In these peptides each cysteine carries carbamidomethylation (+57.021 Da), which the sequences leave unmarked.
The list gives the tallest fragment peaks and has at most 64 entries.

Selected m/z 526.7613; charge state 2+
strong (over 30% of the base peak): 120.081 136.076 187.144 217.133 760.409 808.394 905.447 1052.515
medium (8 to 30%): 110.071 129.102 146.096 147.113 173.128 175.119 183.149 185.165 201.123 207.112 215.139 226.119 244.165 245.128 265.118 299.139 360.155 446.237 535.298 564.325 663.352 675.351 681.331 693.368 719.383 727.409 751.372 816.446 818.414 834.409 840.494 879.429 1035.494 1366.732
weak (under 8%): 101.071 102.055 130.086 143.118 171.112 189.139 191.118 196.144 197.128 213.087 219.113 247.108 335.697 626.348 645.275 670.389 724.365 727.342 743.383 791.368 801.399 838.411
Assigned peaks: 102.055 is imm. E, 120.081 is imm. F, 146.096 is a1+, 175.119 is y1+, 217.133 is a2+, 245.128 is b2+, 360.155 is b3+, 564.325 is y4+, 675.351 is y5-H2O+, 693.368 is y5+, 791.368 is y6-NH3+, 808.394 is y6+, 879.429 is y7+, 1052.515 is p+
Candidate peptides:
- (+26)-FADENFKR - 60%
- anything else - 40%
Neutral mass: 1051.508 Da

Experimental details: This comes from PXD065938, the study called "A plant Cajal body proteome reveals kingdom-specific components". Taxonomy: Nicotiana benthamiana. Sample conditions: material: leaf nuclear fractions and isolated Cajal bodies; extract: fluorescence-activated sorted nuclei and particles, crosslink reversed; method: label-free, Orbitrap Exploris 480, top20 HCD; pooled peak list. Enzyme used for proteolysis: trypsin. Where isotope peaks gave a fragment's charge, it was converted to its singly charged m/z.